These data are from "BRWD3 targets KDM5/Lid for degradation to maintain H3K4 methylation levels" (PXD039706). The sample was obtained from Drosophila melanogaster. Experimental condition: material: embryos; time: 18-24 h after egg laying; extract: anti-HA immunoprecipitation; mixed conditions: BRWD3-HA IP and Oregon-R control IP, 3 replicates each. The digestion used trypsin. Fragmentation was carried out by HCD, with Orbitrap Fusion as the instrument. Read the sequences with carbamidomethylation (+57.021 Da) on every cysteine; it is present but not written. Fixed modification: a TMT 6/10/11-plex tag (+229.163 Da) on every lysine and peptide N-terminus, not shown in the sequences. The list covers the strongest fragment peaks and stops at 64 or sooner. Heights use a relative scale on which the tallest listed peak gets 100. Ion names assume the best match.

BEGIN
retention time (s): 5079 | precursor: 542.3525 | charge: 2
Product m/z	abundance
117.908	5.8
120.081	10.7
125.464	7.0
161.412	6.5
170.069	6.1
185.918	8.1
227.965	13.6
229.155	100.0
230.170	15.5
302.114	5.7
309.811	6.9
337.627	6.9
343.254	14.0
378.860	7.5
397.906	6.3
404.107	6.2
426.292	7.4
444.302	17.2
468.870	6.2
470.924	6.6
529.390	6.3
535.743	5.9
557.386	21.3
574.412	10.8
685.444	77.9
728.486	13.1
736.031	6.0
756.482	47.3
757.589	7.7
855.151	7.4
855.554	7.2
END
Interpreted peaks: y(2) (229.16) | b(1) (343.25) | b(2) (444.30) | b(3) (557.39) | b(4) (685.44) | b(5) (756.48) | b(6) (855.55) | b(2)-H2O (426.29) | a(3) (529.39) | a(5) (728.49) | intact tag (230.17)
Best candidate: LTLQAVPL
Est. probability: 0.99
Elemental formula: C48[13C]4H91N10[15N]O13 | Precursor mass error: +0.2 ppm | Cleavages seen: 6 of 7 | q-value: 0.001 | Protein match: Chorion peroxidase (Pxt, Q9VEG6) | Location: 771-778 | Species: Drosophila melanogaster | Neutral mass: 1082.690 Da | Specificity: one end was not made by the enzyme | Order taken from the database: P7-L8